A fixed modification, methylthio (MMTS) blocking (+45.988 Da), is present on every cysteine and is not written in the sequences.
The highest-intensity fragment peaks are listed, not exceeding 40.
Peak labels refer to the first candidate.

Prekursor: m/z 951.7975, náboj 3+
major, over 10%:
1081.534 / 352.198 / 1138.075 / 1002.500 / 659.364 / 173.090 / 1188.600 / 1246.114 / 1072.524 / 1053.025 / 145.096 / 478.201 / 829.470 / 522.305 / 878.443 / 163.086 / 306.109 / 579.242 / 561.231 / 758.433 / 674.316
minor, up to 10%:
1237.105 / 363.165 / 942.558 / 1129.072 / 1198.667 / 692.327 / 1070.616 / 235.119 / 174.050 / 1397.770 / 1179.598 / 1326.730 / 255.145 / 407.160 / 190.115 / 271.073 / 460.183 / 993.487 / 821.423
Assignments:
* 145.096 = a2
* 173.090 = b2
* 235.119 = PH internal
* 255.145 = y2
* 306.109 = W(kyn)D internal
* 352.198 = y3
* 363.165 = b3
* 407.160 = W(kyn)DT internal
* 460.183 = b4-H2O
* 522.305 = y5
* 561.231 = b5-H2O
* 579.242 = b5
* 659.364 = y6
* 674.316 = b6-H2O
* 692.327 = b6
* 758.433 = y7
* 821.423 = y15++
* 829.470 = y8
* 878.443 = y16++
* 942.558 = y9
* 993.487 = y18-H2O++
* 1002.500 = y18++
* 1053.025 = y19++
* 1070.616 = y10
* 1072.524 = y20-H2O++
* 1081.534 = y20++
* 1129.072 = y21-H2O++
* 1138.075 = y21++
* 1179.598 = y22-H2O++
* 1188.600 = y22++
* 1198.667 = y11
* 1237.105 = y23-H2O++
* 1246.114 = y23++
* 1326.730 = y12
* 1397.770 = y13
Call: TAW(kyn)DTLGTTFNDEAQQQLAVHGLPHV
Est. probability: 0.90
Alternative assignments: none close
Error: -0.8 ppm | Explained intensity: 92% | Order not shown by the fragments: T1-A2, T9-F10, D12-E13, G22-L23, H25-V26

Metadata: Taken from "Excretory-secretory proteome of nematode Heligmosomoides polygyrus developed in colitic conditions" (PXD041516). This sample is of Heligmosomoides polygyrus bakeri origin. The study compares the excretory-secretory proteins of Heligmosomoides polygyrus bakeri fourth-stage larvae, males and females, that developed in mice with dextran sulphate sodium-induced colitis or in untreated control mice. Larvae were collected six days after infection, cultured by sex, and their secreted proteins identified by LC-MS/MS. Experimental condition: material: excretory-secretory products; time: L4 stage (6 days post infection). enzyme=trypsin. For these measurements the instrument was LTQ Orbitrap Elite.